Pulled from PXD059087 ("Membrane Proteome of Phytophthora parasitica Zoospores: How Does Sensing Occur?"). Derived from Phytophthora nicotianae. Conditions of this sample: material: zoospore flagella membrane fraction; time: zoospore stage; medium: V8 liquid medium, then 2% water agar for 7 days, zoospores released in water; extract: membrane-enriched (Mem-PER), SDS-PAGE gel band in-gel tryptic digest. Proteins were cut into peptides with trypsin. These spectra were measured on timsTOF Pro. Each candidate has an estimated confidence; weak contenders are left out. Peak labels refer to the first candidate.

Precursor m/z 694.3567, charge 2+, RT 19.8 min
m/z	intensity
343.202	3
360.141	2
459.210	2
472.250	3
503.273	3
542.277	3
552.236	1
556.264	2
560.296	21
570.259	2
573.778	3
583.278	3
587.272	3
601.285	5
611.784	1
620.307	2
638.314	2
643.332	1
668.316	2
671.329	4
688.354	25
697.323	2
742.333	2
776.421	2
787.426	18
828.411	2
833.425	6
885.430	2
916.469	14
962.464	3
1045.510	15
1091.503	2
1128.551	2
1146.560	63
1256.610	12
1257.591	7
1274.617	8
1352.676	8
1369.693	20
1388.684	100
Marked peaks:
503.273: y4
560.296: y5
688.354: y6
787.426: y7
916.469: y8
1045.510: y9
1146.560: y10
573.778: y10++
1274.617: y11
343.202: b3
601.285: b5
828.411: b7
885.430: b8
671.329: y6-NH3
1128.551: y10-H2O
1256.610: y11-H2O
1257.591: y11-NH3
583.278: b5-H2O
360.141: TEE internal
459.210: TEEV internal
Proposed sequence: IQTEEVQGWAAR
How sure: very high, 99%
Formula: C60H94N18O20
Precursor error: +7.0 ppm
Bond coverage: 8 of 11
Observed mass: 1386.699 Da
Residues whose order the peaks leave open: W9-R12